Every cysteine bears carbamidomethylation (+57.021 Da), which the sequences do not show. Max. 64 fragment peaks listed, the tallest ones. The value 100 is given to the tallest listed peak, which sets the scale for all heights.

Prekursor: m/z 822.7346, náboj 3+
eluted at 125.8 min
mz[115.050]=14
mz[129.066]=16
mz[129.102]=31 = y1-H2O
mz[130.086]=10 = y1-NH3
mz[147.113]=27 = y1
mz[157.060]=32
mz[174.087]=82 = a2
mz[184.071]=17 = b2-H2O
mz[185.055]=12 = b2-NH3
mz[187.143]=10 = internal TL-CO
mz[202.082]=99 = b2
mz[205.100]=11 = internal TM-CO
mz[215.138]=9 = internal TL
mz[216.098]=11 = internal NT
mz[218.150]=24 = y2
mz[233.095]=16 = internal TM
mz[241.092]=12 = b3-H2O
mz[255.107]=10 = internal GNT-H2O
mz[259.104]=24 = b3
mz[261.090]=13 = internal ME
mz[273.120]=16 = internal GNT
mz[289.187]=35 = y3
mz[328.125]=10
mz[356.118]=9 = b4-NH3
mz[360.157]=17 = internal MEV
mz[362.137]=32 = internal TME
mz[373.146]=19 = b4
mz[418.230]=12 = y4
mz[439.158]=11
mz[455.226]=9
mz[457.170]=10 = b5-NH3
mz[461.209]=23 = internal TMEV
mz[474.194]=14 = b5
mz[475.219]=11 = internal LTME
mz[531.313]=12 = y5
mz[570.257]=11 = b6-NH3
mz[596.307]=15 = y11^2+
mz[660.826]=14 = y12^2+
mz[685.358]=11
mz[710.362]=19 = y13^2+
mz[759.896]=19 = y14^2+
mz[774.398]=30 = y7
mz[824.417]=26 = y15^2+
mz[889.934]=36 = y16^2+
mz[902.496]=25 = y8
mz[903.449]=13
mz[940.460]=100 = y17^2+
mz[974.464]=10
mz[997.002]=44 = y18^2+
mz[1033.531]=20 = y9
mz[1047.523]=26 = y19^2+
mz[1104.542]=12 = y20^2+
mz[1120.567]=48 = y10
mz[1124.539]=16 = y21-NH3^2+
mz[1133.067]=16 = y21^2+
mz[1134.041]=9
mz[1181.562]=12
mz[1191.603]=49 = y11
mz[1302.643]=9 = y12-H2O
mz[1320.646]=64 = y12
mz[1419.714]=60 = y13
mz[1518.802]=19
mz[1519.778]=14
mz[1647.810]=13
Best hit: NSGNTLTMEVVEASMKNELEAAK
Confidence: almost certain
Could also be: n/a
Bond coverage: 20 of 22; Precursor neutral mass: 2465.182 Da

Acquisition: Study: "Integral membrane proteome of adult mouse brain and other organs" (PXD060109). The biological material was derived from Mus musculus. Label-free quantitative proteomics of integral membrane fractions from brain and other organs of adult wild-type mice, used to compare the abundance of calcium transport systems (PMCA, NCX, SERCA) across tissues. There is one run per tissue. Sample conditions: genotype: wild type; material: kidney; extract: integral membrane fraction (carbonate-extracted); time: adult. Proteins were proteolysed with trypsin.